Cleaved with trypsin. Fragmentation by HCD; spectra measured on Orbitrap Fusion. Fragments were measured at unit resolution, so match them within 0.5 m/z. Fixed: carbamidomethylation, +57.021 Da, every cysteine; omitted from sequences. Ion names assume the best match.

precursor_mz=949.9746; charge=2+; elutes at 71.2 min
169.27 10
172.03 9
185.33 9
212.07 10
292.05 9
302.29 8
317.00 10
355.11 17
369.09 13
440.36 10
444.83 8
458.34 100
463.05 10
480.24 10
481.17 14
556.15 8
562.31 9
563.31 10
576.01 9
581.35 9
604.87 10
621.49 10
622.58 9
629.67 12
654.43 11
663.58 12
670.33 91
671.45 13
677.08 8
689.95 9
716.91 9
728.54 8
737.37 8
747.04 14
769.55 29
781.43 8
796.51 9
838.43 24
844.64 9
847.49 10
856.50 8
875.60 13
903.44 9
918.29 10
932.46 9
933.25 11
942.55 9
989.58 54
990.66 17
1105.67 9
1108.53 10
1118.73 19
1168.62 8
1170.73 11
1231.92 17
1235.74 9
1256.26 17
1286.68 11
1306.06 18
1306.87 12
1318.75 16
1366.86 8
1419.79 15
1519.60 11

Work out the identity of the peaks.
mz,ion
440.36,y4-H2O
458.34,y4
480.24,b4
563.31,b5-H2O
581.35,b5
670.33,y6
671.45,y6+i
769.55,y7
781.43,b7
932.46,y8
989.58,y9
990.66,y9+i
1118.73,y10
1318.75,y12
1419.79,y13

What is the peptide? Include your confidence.
STQYTSLEGYVPDPTLK
Est. probability: 99%

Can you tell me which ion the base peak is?
You are looking at y4 at m/z 458.34, which corresponds to the last 4 residues (PTLK), charge 1+.

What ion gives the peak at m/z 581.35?
The signal at m/z 581.35 is annotated b5: the first 5 residues (STQYT), charge 1+.